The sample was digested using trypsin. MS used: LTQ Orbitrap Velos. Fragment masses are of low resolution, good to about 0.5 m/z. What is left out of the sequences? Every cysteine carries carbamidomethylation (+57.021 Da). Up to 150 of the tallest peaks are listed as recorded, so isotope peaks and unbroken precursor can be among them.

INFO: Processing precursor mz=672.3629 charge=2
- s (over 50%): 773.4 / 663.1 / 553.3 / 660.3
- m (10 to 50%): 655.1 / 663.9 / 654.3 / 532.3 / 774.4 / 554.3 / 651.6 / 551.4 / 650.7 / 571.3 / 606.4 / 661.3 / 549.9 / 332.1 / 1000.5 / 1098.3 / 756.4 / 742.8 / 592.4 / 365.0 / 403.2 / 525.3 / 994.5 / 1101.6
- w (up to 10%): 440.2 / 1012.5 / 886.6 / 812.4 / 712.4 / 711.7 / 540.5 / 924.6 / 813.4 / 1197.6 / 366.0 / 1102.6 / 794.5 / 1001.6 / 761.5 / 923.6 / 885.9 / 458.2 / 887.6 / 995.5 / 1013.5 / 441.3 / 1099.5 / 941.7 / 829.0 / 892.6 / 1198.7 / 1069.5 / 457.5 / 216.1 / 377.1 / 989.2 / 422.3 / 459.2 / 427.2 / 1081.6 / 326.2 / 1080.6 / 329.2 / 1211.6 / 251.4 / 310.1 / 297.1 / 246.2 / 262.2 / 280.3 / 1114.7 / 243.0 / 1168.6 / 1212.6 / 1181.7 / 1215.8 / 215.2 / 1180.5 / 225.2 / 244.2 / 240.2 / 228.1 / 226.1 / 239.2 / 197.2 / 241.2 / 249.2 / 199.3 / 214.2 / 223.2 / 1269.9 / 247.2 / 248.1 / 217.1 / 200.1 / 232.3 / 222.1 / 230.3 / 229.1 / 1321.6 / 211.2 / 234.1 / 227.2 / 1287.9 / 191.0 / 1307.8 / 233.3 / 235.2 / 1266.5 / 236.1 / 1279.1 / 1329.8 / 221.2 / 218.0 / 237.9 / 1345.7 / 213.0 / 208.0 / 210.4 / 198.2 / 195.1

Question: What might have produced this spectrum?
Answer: ELTNILQEAGQK (secure)

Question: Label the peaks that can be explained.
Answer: [(773.4, "y7"), (663.1, "prec-H2O²⁺"), (553.3, "b5-H2O"), (660.3, "y6"), (532.3, "y5"), (774.4, "y7+i"), (551.4, "y10²⁺"), (571.3, "b5"), (661.3, "y6+i"), (332.1, "y3"), (1000.5, "y9"), (756.4, "y7-NH3"), (403.2, "y4"), (994.5, "b9-H2O"), (1101.6, "y10"), (440.2, "b4-H2O"), (1012.5, "b9"), (886.6, "y8"), (812.4, "b7"), (924.6, "b8-NH3"), (1102.6, "y10+i"), (794.5, "b7-H2O"), (1001.6, "y9+i"), (923.6, "b8-H2O"), (458.2, "b4"), (887.6, "y8+i"), (1013.5, "b9+i"), (1069.5, "b10"), (326.2, "b3-H2O")]

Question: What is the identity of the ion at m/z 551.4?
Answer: The m/z 551.4 peak is y10²⁺, meaning the last 10 residues (TNILQEAGQK), charge 2+.